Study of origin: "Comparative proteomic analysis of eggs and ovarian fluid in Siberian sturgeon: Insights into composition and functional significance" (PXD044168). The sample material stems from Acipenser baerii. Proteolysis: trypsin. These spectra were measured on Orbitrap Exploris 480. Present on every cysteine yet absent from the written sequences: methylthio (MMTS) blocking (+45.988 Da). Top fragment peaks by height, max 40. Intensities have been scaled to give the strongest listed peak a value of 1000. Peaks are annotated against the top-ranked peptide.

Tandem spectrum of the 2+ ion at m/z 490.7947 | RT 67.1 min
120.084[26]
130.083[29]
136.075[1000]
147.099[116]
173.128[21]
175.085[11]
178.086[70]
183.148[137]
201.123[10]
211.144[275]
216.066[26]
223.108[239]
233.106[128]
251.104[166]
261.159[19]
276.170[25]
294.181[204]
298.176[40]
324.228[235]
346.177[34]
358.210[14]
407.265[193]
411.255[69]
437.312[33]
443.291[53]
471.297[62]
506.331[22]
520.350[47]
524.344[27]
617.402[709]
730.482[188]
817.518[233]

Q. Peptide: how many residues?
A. 8 amino acid residues.

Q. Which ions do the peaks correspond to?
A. 294.181 [y2+ +FK] | 407.265 [y3+ +I] | 520.350 [y4+ +I] | 617.402 [y5+ +P] | 730.482 [y6+ +L] | 817.518 [y7+ +S] | 251.104 [b2+ +YS] | 276.170 [y2-H2O+] | 346.177 [b3-H2O+] | 223.108 [a2+] | 173.128 [int SL-CO] | 183.148 [int LP-CO] | 201.123 [int SL] | 211.144 [int LP] | 261.159 [int IF] | 298.176 [int SLP] | 324.228 [int LPI] | 437.312 [int LPII] | 471.297 [int PIIF] | 136.075 [Y immonium]

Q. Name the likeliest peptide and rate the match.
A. YSLPIIFK (0.99)

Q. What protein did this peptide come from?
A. Pyruvate carboxylase (Pc, A0AAD8CRJ9, Acipenser oxyrinchus), residues 188 to 195.